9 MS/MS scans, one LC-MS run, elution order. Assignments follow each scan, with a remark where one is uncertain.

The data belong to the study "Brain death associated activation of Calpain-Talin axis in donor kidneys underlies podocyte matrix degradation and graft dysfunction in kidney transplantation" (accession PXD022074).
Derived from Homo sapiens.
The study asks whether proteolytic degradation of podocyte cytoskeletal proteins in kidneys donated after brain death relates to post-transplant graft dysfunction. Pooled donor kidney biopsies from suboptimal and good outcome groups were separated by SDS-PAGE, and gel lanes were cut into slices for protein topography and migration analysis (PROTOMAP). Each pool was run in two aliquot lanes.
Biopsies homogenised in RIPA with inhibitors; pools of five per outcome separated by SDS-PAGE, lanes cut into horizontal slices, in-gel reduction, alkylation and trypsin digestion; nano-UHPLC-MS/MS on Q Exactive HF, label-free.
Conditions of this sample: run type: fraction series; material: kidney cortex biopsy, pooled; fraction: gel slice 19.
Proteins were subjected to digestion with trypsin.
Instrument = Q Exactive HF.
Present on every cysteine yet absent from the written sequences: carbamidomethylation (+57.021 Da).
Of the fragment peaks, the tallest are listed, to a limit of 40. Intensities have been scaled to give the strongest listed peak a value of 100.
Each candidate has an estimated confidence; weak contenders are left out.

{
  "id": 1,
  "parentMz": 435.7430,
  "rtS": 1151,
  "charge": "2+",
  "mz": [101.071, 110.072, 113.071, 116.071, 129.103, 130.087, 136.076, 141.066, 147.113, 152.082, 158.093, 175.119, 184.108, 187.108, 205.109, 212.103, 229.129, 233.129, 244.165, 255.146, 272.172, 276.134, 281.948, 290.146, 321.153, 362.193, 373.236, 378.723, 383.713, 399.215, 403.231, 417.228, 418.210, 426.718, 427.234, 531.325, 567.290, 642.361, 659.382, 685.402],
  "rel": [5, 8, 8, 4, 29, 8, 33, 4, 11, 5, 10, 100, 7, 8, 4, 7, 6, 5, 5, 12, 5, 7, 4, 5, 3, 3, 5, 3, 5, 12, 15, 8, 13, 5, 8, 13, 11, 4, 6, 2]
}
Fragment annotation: immonium Q = 101.071 | a1 = 113.071 | b1 = 141.066 | y1-NH3 = 158.093 | y1 = 175.119 | a2 = 184.108 | b2 = 212.103 | y2 = 290.146 | y3 = 403.231 | parent-NH3^2+ = 427.234 | y4 = 531.325 | y5-NH3 = 642.361 | y5 = 659.382
Top candidate: (+26.02)-NAQKIDR [strong, 85%]; alternatively other [very weak, 15%]
Mods: an acetaldehyde adduct on the N-terminus | Share of listed intensity explained: 46% | Precursor neutral mass: 869.471 Da | Residues the ladder does not order: none

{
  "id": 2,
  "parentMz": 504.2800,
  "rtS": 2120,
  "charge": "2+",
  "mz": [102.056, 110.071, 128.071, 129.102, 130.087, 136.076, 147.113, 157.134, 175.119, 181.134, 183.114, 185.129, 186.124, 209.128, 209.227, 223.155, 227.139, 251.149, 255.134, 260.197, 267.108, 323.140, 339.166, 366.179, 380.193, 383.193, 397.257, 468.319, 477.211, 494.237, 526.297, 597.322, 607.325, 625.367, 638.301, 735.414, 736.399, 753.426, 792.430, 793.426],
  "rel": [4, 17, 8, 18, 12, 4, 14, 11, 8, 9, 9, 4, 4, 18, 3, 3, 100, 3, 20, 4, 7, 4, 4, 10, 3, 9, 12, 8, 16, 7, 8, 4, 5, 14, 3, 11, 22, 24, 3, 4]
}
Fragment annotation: immonium E = 102.056 | immonium H = 110.071 | a1 = 128.071 | y1-H2O = 129.102 | y1-NH3 = 130.087 | y1 = 147.113 | int HI-CO = 223.155 | a2 = 227.139 | int HI = 251.149 | b2 = 255.134 | y2 = 260.197 | int EH = 267.108 | int VEH = 366.179 | int EHI = 380.193 | b3 = 383.193 | y3 = 397.257 | int QVEH = 494.237 | y4 = 526.297 | y5 = 625.367 | y6-H2O = 735.414 | y6-NH3 = 736.399 | y6 = 753.426
Top candidate: (+26.02)-EVQVEHIK [strong, 90%]
Mods: an acetaldehyde adduct on the N-terminus | Share of listed intensity explained: 73% | Precursor neutral mass: 1006.545 Da | Residues the ladder does not order: E1-V2

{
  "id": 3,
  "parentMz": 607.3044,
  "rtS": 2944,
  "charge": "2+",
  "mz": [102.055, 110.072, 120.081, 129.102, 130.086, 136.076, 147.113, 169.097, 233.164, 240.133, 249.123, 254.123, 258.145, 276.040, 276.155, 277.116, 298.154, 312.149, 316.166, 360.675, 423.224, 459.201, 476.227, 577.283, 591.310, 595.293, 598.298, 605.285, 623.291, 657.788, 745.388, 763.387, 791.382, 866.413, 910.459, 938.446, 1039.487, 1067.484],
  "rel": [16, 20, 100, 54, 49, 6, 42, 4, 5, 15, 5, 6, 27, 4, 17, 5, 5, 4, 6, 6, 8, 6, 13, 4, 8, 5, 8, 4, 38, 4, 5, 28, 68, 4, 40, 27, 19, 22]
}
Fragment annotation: immonium E = 102.055 | immonium F = 120.081 | y1-H2O = 129.102 | y1-NH3 = 130.086 | immonium Y = 136.076 | y1 = 147.113 | int PA = 169.097 | int FE-CO = 249.123 | y2-H2O = 258.145 | y2 = 276.155 | int FE = 277.116 | b4^2+ = 312.149 | int FPA = 316.166 | b5^2+ = 360.675 | y3 = 423.224 | b3-NH3 = 459.201 | b3 = 476.227 | y5 = 591.310 | a4 = 595.293 | parent-H2O^2+ = 598.298 | b4-H2O = 605.285 | b4 = 623.291 | a6 = 763.387 | b6 = 791.382 | a7 = 910.459 | b7 = 938.446 | b8 = 1067.484
Top candidate: (+42.01)-NRYFPAFEK [moderate, 70%]; alternatively other [very weak, 30%]
Precursor neutral mass: 1212.594 Da

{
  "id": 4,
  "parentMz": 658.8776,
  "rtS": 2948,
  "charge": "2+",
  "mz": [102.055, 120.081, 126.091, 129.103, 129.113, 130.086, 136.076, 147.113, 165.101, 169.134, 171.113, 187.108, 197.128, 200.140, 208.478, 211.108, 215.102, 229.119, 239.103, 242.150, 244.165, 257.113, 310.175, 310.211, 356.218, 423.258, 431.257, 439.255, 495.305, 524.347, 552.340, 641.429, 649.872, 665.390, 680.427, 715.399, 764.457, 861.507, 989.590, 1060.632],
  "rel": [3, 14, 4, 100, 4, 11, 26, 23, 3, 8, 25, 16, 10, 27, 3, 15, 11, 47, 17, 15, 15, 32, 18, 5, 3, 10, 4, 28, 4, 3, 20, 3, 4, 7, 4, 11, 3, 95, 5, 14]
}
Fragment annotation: immonium E = 102.055 | y1-H2O = 129.103 | y1-NH3 = 130.086 | immonium Y = 136.076 | y1 = 147.113 | int PV-CO = 169.134 | int VA = 171.113 | int PV = 197.128 | int AK = 200.140 | a2 = 229.119 | b2-H2O = 239.103 | b2 = 257.113 | y2 = 310.175 | int PVI = 310.211 | int IEL = 356.218 | y3 = 423.258 | y7^2+ = 431.257 | int PVIE = 439.255 | y8^2+ = 495.305 | int PVIEL = 552.340 | parent-H2O^2+ = 649.872 | y5 = 665.390 | int PVIELY = 715.399 | y6 = 764.457 | y7 = 861.507 | y8 = 989.590 | y9 = 1060.632
Top candidate: (+42.01)-DVAKPVIELYK [moderate, 80%]; alternatively other [very weak, 20%]
Precursor neutral mass: 1315.741 Da

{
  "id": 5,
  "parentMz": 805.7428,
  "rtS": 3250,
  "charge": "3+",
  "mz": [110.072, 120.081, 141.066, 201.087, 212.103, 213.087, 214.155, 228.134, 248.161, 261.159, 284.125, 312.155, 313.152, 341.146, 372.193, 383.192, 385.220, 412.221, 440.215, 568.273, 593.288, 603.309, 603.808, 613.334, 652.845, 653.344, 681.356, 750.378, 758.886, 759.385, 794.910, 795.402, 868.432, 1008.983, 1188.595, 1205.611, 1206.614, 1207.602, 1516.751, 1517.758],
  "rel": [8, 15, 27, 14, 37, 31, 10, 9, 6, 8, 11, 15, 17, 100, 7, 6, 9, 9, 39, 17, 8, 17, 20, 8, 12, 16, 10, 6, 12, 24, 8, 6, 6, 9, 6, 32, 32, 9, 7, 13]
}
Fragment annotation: immonium H = 110.072 | immonium F = 120.081 | b2 = 141.066 | int AE = 201.087 | b3 = 212.103 | int PD = 213.087 | int VQ = 228.134 | y2 = 248.161 | int IF = 261.159 | int APD = 284.125 | int PDV = 312.155 | a4 = 313.152 | b4 = 341.146 | int APDV = 383.192 | y3 = 385.220 | a5 = 412.221 | b5 = 440.215 | b6 = 568.273 | int PQMHV = 593.288 | y10^2+ = 603.309 | y10^2+ iso1 = 603.808 | y5 = 613.334 | y11^2+ = 652.845 | y11^2+ iso1 = 653.344 | b7 = 681.356 | y13-NH3^2+ = 750.378 | y13^2+ = 758.886 | y10-NH3 = 1188.595 | y10 = 1205.611 | y10 iso1 = 1206.614 | y13 = 1516.751 | y13 iso1 = 1517.758
Top candidate: (+26.02)-GGAEVQIFAPDVPQMHVIDHTK [strong, 90%]
Mods: an acetaldehyde adduct on the N-terminus | Share of listed intensity explained: 88% | Precursor neutral mass: 2414.207 Da | Residues the ladder does not order: G1-G2, F8-A9, P10-D11, P13-V17, I18-D19, T21-K22

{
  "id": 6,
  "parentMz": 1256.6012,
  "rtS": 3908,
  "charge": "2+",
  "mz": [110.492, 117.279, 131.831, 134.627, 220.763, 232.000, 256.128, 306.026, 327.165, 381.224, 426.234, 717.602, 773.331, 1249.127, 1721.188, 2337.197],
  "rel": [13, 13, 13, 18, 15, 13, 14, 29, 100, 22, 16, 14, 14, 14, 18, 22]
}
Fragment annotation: b2 = 256.128 | b3 = 327.165 | y3 = 381.224 | b4 = 426.234
Top candidate: (+42.01)-VNAVNPTVVMTSMGQATWSDPHK [weak, 40%]; alternatively other [weak, 60%]
Precursor neutral mass: 2511.188 Da

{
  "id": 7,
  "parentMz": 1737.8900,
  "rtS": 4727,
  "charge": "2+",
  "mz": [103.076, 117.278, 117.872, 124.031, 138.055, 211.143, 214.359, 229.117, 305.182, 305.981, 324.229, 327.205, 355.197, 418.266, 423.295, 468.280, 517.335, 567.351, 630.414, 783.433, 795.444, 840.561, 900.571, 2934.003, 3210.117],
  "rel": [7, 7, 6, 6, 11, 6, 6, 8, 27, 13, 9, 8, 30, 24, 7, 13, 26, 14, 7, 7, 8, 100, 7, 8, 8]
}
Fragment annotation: int IP = 211.143 | b2 = 229.117 | y3 = 305.182 | int IPL = 324.229 | int VPTG = 355.197 | y4 = 418.266 | int PLLV = 423.295 | int PTGVL = 468.280 | y5 = 517.335 | int PTGVLV = 567.351 | y6 = 630.414 | y8 = 840.561
Top candidate: DLVPTGVLVTN(+0.98)GDYDQEQFADNQIPLLVIGTK selected as M+1 [weak, 40%]; alternatively DLVPTGVLVTNGDYDQEQFADN(+0.98)QIPLLVIGTK selected as M+1 [very weak, 10%]; alternatively DLVPTGVLVTNGDYDQEQFADNQIPLLVIGTK selected as M+2 [very weak, 5%]; alternatively other [weak, 45%]
Precursor neutral mass: 3473.765 Da (M+1 peak)

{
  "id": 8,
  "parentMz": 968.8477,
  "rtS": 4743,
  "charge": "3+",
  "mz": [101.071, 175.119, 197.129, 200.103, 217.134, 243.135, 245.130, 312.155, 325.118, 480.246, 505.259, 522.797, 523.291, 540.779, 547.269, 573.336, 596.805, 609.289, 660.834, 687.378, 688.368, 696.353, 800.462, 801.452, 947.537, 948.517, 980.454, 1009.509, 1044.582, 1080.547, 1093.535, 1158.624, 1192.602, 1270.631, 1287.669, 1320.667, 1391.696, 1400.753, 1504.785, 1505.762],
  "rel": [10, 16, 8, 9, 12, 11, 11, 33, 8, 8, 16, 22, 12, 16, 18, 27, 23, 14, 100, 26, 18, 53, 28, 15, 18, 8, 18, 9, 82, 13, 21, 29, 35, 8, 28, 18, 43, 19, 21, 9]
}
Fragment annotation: immonium Q = 101.071 | y1 = 175.119 | b2 = 197.129 | int QA = 200.103 | int PF-CO = 217.134 | int IE = 243.135 | int PF = 245.130 | b3 = 312.155 | b5 = 480.246 | y9^2+ = 522.797 | b10^2+ = 547.269 | y5 = 573.336 | b11^2+ = 596.805 | b6 = 609.289 | b12^2+ = 660.834 | y6 = 687.378 | b13^2+ = 696.353 | y7 = 800.462 | y8 = 947.537 | b9 = 980.454 | y9 = 1044.582 | b10 = 1093.535 | y10 = 1158.624 | b11 = 1192.602 | y11 = 1287.669 | b12 = 1320.667 | b13 = 1391.696 | y12 = 1400.753 | b14 = 1504.785
Top candidate: (+26.02)-LGDPAEYAHLVQAIIENPFLNGEVIR [moderate, 80%]; alternatively other [very weak, 20%]
Precursor neutral mass: 2903.521 Da

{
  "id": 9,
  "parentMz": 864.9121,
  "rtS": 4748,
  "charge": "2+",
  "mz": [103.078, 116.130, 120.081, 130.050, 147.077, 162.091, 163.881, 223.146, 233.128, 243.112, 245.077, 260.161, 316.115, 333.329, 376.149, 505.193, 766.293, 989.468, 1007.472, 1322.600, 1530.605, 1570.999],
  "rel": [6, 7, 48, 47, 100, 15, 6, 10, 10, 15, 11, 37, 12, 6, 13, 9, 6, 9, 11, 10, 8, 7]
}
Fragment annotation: immonium F = 120.081 | y1-NH3 = 130.050 | y1 = 147.077 | a1 = 162.091 | a2 = 233.128 | b2-H2O = 243.112 | int DE = 245.077 | y2 = 260.161 | int ADE = 316.115 | b3 = 376.149 | b4 = 505.193 | b6 = 766.293 | b8-H2O = 989.468 | b8 = 1007.472 | b11 = 1322.600
Top candidate: (+42.01)-FADEFNKLAEDFLQ [strong, 85%]; alternatively other [very weak, 15%]
Mods: acetylation on the N-terminus | Share of listed intensity explained: 87% | Precursor neutral mass: 1727.810 Da | Residues the ladder does not order: F1-D3, F5-N6, K7-L8, A9-D11